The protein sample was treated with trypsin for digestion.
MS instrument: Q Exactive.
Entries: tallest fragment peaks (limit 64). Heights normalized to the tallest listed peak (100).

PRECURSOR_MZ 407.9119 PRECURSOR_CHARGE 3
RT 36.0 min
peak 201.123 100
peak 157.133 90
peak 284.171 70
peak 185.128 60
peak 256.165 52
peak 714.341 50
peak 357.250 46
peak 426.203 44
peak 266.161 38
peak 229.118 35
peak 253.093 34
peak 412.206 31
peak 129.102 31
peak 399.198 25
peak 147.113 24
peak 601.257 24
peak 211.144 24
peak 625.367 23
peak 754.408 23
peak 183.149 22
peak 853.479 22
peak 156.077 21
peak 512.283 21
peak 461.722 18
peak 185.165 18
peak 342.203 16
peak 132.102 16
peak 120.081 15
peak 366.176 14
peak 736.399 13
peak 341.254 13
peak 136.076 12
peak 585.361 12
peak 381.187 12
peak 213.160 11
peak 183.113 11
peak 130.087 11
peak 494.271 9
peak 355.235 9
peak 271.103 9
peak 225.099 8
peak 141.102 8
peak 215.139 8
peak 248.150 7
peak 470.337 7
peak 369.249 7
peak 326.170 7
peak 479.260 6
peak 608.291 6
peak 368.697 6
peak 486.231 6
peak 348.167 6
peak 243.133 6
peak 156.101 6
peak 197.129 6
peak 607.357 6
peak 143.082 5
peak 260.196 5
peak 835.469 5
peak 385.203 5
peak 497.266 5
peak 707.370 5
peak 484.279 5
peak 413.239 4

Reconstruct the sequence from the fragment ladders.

The neutral mass calculated from the precursor m/z 407.9119 and charge 3+ is 1220.714 Da.

We read the y series from the C-terminus, starting from water plus a proton (19.018):
y1 147.113: +128.095 = K
y2 284.171: +137.058 = H
y3 399.198: +115.027 = D
y4 512.283: +113.085 = L/I
y5 625.367: +113.084 = L/I
y6 754.408: +129.041 = E
y7 853.479: +99.071 = V
MH+ - last y ion: 368.24 = a gap, left open

b series, N-terminal residue first, counted from a proton (1.007):
b2 185.128: +184.121 = possibly A + L/I
b3 256.165: +71.037 = A
b4 369.249: +113.084 = L/I

Sequence with mass gaps: [gap 184.121]ALVELLDHK. Leu and Ile weigh the same, so both are written L.

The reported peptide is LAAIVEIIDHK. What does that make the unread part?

184.121 = LA (calculated 184.121)
Whole peptide: calculated 1220.713 Da, measured 1220.714.

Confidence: near certain, 99%
Fragment ions: {"147.113": "y1", "284.171": "y2", "399.198": "y3", "512.283": "y4", "625.367": "y5", "754.408": "y6", "853.479": "y7", "185.128": "b2", "256.165": "b3", "369.249": "b4", "129.102": "y1-H2O", "130.087": "y1-NH3", "266.161": "y2-H2O", "381.187": "y3-H2O", "494.271": "y4-H2O", "607.357": "y5-H2O", "736.399": "y6-H2O", "835.469": "y7-H2O", "157.133": "a2", "341.254": "a4", "342.203": "int IVE", "355.235": "int AAIV", "366.176": "int IDH", "413.239": "int AIVE", "479.260": "int IIDH"}